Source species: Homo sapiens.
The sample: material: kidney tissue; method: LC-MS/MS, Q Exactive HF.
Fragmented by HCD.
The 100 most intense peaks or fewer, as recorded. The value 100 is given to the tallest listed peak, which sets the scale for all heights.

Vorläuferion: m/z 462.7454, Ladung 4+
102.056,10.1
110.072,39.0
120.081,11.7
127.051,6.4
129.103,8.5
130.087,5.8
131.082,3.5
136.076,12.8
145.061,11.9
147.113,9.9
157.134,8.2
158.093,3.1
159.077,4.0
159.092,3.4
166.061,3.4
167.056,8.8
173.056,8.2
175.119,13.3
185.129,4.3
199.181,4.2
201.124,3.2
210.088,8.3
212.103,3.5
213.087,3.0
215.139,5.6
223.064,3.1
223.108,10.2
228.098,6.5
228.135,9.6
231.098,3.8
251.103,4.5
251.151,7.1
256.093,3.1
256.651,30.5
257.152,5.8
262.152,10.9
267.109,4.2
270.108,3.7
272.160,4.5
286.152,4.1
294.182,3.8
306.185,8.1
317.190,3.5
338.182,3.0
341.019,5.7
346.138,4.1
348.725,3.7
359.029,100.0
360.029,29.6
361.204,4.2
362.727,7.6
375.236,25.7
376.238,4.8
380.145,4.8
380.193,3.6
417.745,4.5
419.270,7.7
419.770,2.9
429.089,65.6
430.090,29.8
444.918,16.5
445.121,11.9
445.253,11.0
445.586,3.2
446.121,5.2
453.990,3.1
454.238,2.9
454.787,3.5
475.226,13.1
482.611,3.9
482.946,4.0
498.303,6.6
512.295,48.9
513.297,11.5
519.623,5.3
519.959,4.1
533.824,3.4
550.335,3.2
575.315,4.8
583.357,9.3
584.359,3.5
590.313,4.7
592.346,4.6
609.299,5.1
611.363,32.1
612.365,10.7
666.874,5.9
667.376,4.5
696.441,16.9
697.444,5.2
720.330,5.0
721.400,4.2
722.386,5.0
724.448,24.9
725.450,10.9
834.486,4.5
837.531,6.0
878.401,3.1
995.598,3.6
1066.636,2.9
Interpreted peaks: {"175.119": "y1", "262.152": "y2", "375.236": "y3", "512.295": "y4", "256.651": "y4++", "611.363": "y5", "306.185": "y5++", "724.448": "y6", "362.727": "y6++", "837.531": "y7", "419.270": "y7++", "454.787": "y8++", "995.598": "y9", "498.303": "y9++", "1066.636": "y10", "533.824": "y10++", "666.874": "y12++", "444.918": "y12+++", "482.611": "y13+++", "173.056": "b2", "158.093": "y1-NH3", "256.093": "b3-H2O", "145.061": "a2", "272.160": "SAI internal", "338.182": "HLS internal", "380.193": "EIH internal", "102.056": "imm E", "110.072": "imm H", "257.152": "y4++ isotope", "376.238": "y3 isotope", "419.770": "y7++ isotope", "445.253": "y12+++ isotope", "445.586": "y12+++ 2nd isotope", "482.946": "y13+++ isotope", "513.297": "y4 isotope", "612.365": "y5 isotope", "667.376": "y12++ isotope", "725.450": "y6 isotope"}
Candidates: {"DGTEIHEASAILVHLSR": "almost certain, 99%"}
Mods: none; Molecular formula: C79H130N24O27; Monoisotopic mass: 1846.9537 Da; Precursor error: -0.7 ppm; Intensity explained: 43%; Taxon: Homo sapiens